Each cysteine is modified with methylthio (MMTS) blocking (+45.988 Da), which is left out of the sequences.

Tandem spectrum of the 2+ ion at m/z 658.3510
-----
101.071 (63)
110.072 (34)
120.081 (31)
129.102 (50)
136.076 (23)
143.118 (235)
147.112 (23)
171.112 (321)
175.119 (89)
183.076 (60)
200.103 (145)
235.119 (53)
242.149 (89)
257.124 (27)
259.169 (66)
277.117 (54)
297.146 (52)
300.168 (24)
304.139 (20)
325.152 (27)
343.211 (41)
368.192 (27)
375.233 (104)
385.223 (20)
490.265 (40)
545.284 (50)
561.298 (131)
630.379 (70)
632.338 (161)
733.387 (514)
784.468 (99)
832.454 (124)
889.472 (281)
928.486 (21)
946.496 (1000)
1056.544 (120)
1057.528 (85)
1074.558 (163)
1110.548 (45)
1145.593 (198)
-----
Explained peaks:
m/z 175.119: y1
m/z 375.233: y3
m/z 490.265: y4
m/z 561.298: y5
m/z 632.338: y6
m/z 733.387: y7
m/z 832.454: y8
m/z 889.472: y9
m/z 946.496: y10
m/z 1074.558: y11
m/z 1145.593: y12
m/z 171.112: b2
m/z 242.149: b3
m/z 928.486: y10-H2O
m/z 1056.544: y11-H2O
m/z 1057.528: y11-NH3
m/z 143.118: a2
m/z 200.103: internal AQ
m/z 257.124: internal AQG
m/z 101.071: Imm-Q
Peptide: AVAQGGVTAADVTR
Reliability: very high
Matched intensity: 82% | Bonds covered: 11 of 13 | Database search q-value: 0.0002 | Residues the ladder does not order: A1-V2, V12-T13

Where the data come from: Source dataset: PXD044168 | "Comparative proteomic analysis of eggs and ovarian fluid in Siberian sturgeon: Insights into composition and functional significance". The sample is from Acipenser baerii. Enzyme used for proteolysis: trypsin. Mass spectrometer: Orbitrap Exploris 480.